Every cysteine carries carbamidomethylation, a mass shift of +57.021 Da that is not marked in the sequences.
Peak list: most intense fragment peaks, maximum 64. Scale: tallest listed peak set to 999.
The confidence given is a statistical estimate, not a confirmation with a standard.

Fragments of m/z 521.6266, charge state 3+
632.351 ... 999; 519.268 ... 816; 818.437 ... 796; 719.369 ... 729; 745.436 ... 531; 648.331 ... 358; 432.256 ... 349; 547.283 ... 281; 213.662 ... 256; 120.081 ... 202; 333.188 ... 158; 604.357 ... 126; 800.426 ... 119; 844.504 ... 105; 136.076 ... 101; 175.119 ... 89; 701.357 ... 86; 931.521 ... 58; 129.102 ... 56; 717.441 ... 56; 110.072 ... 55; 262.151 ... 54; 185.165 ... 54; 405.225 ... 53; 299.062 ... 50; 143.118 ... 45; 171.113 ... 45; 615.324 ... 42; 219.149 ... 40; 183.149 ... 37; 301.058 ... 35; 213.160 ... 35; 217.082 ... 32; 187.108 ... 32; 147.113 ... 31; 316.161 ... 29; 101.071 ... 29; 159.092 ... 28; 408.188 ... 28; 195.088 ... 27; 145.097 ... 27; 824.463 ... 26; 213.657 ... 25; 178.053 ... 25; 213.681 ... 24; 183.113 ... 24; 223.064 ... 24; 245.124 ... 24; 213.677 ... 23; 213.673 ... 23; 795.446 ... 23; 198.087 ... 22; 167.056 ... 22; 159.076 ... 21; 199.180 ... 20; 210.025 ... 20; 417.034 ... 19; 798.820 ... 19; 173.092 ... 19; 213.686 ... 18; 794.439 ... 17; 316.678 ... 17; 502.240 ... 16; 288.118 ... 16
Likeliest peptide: HGPINILVATDVASR 99%
Mods: none; Molecular formula: C68H115N21O21; Monoisotopic mass: 1561.8576 Da; Precursor error: +0.2 ppm; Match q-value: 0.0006; Residues whose order the peaks leave open: H1-G2, P3-I4
Annotated peaks:
mz,ion
110.07,imm. H
143.12,int VA-CO
145.10,int AT-CO
159.08,int AS
171.11,int VA
173.09,int AT
175.12,y1
185.17,int LV-CO
195.09,b2
213.16,int LV
217.08,int TD
245.12,y2-NH3
262.15,y2
288.12,int ATD
316.16,y3-NH3
316.68,b6(2+)
333.19,y3
405.23,b4
432.26,y4
502.24,b5-NH3
519.27,b5
547.28,y5
604.36,a6
615.32,b6-NH3
632.35,b6
648.33,y6
701.36,y7-H2O
717.44,a7
719.37,y7
745.44,b7
800.43,y8-H2O
818.44,y8
844.50,b8
931.52,y9

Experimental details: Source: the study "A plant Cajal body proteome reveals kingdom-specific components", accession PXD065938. Organism(s): Nicotiana benthamiana. Experimental condition: material: leaf; extract: streptavidin-enriched biotinylated proteins; treatment: biotin labelling; method: Q Exactive HF, top7; pooled peak list. Enzyme: trypsin. Charge deconvolution was applied to those fragments whose charge was readable.